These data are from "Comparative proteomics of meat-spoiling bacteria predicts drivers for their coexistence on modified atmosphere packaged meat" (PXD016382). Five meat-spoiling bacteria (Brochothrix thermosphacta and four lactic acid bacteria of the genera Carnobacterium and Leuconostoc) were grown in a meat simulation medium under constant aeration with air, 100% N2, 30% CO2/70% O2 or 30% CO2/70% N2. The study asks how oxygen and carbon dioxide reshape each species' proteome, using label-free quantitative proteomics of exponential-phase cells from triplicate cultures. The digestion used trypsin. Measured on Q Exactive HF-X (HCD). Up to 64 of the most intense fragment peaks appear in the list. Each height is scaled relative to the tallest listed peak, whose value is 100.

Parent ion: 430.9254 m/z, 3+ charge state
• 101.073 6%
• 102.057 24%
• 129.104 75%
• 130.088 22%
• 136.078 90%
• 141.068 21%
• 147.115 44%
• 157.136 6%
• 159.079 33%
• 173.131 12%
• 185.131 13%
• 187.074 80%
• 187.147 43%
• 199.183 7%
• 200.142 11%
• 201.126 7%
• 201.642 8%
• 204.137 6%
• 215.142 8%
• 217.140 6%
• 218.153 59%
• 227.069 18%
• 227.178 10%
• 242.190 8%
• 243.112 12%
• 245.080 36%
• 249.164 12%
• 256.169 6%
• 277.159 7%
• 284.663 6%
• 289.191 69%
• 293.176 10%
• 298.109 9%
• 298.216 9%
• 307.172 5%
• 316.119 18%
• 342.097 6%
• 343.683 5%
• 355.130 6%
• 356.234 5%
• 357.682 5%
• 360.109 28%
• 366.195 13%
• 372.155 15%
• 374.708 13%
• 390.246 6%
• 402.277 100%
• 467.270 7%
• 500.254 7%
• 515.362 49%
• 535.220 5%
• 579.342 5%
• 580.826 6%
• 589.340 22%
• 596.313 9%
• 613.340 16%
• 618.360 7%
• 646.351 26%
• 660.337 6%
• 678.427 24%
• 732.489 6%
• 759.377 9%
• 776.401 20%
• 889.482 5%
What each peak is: Imm-Q 101.073 | Imm-E 102.057 | y1-H2O 129.104 | y1-NH3 130.088 | Imm-Y 136.078 | y1 147.115 | LA-CO internal 157.136 | LA internal 185.131 | IL-CO internal 199.183 | y2-H2O 200.142 | y2-NH3 201.126 | y4++ 201.642 | y2 218.153 | IL internal 227.178 | b2 242.190 | NQ internal 243.112 | YI-CO internal 249.164 | LAA internal 256.169 | YI internal 277.159 | y3 289.191 | ILA internal 298.216 | b5++ 307.172 | b3 356.234 | NQE internal 372.155 | YIL internal 390.246 | y4 402.277 | b4-NH3 467.270 | KNQE internal 500.254 | y5 515.362 | NQEY internal 535.220 | y10-NH3++ 580.826 | y10++ 589.340 | b5-NH3 596.313 | b5 613.340 | y6 678.427 | b6-NH3 759.377 | b6 776.401 | b7 889.482
Candidates, best first:
1. LKNQEYILAAK, probability 0.99
PTMs: none; Molecular formula: C59H99N15O17; Theoretical neutral mass: 1289.7343 Da; Cleavages seen: 9 of 10; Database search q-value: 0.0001; Organism: Carnobacterium maltaromaticum; Observed mass: 1289.754 Da; Residues the ladder does not order: Q4-E5